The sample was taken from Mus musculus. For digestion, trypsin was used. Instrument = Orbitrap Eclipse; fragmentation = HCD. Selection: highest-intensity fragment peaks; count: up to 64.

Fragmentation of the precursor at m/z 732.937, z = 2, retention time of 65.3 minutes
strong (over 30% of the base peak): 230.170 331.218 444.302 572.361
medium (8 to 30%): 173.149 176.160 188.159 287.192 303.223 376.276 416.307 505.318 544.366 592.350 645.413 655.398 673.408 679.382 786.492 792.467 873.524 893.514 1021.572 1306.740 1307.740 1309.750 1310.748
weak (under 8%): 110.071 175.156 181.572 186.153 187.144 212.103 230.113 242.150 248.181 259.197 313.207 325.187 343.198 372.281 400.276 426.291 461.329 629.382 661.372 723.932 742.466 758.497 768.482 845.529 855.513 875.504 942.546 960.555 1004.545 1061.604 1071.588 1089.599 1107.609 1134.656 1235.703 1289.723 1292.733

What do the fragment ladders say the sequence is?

Converting the precursor at m/z 732.937 (2+) to neutral mass gives 1463.859 Da.

y ions, from the C-terminus, starting at water plus a proton (19.018):
y1 376.276: +357.258 = K(+229.16)
y2 505.318: +129.042 = E
y3 592.350: +87.032 = S
y4 679.382: +87.032 = S
y5 792.467: +113.085 = L/I
y6 893.514: +101.047 = T
y7 1021.572: +128.058 = Q
y8 1134.656: +113.084 = L/I
Step from the final y ion to the whole peptide (MH+): 330.21 = T with the terminal +229.16

Beginning at a proton (1.007), read the b ions from the N-terminus:
b1 331.218: +330.211 = T with the terminal +229.16
b2 444.302: +113.084 = L/I
b3 572.361: +128.059 = Q
b4 673.408: +101.047 = T
b5 786.492: +113.084 = L/I
b6 873.524: +87.032 = S
b7 960.555: +87.031 = S
b8 1089.599: +129.044 = E
Interval from the last b ion to the full peptide (MH+ less H2O): 357.26 = K(+229.16)

The matched peptide is [TMT6plex]-TLQTLSSEK[TMT6plex], calculated mass 1463.860 Da. Telling L from I takes more than these masses.

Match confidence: high, 99%
Labelled peaks: 376.276 y1, 505.318 y2, 592.350 y3, 679.382 y4, 792.467 y5, 893.514 y6, 1021.572 y7, 1134.656 y8, 331.218 b1, 444.302 b2, 572.361 b3, 673.408 b4, 786.492 b5, 873.524 b6, 960.555 b7, 1089.599 b8, 661.372 y4-18, 875.504 y6-18, 1004.545 y7-17, 426.291 b2-18, 655.398 b4-18, 768.482 b5-18, 855.513 b6-18, 942.546 b7-18, 1071.588 b8-18, 303.223 a1, 416.307 a2, 544.366 a3, 645.413 a4, 758.497 a5, 845.529 a6, 1061.604 a8, 723.932 prec-18^2, 212.103 QT-18 internal, 230.113 QT internal, 242.150 LQ internal, 325.187 LQT-18 internal, 343.198 LQT internal, 230.170 cleaved tag